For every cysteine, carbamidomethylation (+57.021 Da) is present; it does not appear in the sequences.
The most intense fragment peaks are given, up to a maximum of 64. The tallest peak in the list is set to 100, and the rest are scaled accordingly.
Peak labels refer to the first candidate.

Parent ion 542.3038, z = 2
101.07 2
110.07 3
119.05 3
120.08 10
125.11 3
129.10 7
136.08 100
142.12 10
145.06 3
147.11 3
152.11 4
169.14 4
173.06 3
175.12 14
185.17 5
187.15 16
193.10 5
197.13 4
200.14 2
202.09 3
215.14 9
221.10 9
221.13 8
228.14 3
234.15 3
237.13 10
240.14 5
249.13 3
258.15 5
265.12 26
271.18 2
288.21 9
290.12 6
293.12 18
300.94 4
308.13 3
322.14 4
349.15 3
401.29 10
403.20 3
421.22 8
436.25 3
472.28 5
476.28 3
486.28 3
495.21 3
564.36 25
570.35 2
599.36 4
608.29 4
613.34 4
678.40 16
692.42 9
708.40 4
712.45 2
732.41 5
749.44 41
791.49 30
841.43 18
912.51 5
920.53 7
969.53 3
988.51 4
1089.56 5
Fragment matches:
136.08,imm. Y
175.12,y1
200.14,int. IN-CO
228.14,int. IN
265.12,a2
271.18,y2-NH3
288.21,y2
293.12,b2
401.29,y3
564.36,y4
678.40,y5
791.49,y6
920.53,y7
Possible peptides:
  YEINYIIR	confident
Chemical formula: C51H78N12O14
Calculated monoisotopic mass: 1082.5760 Da
Precursor mass error: +15.7 ppm
Explained intensity: 47%
Cleavages seen: 7 of 7
Protein match: Small ribosomal subunit protein bS6 (rpsF, A0AAW9K7K6)
Position in protein: 7-14
Organism: Carnobacterium maltaromaticum
Residues the ladder does not order: none

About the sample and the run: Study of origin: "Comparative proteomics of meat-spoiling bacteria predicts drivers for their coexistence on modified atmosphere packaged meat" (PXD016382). Recorded for this sample: material: bacterial cells; medium: meat simulation medium; time: exponential growth phase. The digest was prepared with trypsin. Acquisition details: instrument Q Exactive HF-X, fragmentation HCD.